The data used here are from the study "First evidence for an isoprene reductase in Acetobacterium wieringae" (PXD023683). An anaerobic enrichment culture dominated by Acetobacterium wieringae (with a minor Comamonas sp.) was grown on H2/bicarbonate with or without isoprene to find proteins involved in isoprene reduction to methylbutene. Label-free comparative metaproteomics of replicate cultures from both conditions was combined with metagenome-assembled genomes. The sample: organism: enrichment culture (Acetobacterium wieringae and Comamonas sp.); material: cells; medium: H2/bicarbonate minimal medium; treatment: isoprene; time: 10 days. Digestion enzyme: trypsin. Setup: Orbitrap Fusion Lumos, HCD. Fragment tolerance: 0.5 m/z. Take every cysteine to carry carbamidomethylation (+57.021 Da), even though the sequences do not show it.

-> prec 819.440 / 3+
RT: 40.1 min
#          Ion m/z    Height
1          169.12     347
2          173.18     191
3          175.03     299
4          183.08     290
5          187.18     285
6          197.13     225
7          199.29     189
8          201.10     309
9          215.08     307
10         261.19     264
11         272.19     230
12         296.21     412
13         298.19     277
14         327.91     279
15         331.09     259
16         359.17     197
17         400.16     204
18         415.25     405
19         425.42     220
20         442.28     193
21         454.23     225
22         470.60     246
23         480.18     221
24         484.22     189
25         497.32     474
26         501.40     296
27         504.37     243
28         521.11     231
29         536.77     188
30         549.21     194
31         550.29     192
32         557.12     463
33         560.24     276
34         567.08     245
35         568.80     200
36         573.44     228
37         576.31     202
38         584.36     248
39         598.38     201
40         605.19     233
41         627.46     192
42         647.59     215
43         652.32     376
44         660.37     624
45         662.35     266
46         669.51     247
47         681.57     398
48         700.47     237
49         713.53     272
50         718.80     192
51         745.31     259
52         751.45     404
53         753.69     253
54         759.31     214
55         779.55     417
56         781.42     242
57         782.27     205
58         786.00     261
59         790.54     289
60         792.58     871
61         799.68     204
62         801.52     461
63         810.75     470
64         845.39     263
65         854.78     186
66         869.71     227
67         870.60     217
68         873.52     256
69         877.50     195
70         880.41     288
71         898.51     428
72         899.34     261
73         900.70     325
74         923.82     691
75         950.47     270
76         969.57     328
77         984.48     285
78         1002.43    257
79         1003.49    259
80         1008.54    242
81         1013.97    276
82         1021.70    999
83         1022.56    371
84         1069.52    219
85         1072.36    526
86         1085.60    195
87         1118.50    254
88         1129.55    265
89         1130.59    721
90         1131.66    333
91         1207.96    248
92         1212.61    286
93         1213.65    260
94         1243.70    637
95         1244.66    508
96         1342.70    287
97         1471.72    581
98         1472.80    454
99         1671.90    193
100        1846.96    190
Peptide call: VTITPVSSTVEVIEQNVYHVNK, probability 99%
Mods: none
Molecular formula: C109H178N28O36
Monoisotopic mass: 2455.2959 Da
Cleavages seen: 17 of 21
Annotation:
* 173.18 = a2
* 183.08 = b2-H2O
* 201.10 = b2
* 261.19 = y2
* 296.21 = b3-H2O
* 415.25 = b4
* 497.32 = y4
* 501.40 = y8++
* 598.38 = b12-H2O++
* 660.37 = y5
* 681.57 = y18+++
* 759.31 = y6
* 786.00 = y13++
* 792.58 = b15++
* 873.52 = y7
* 880.41 = y15++
* 923.82 = y16++
* 984.48 = y8-NH3
* 1021.70 = y18++
* 1072.36 = y19++
* 1130.59 = y9
* 1131.66 = y9 M+1
* 1243.70 = y10
* 1244.66 = y10 M+1
* 1342.70 = y11
* 1471.72 = y12
* 1472.80 = y12 M+1
* 1671.90 = y14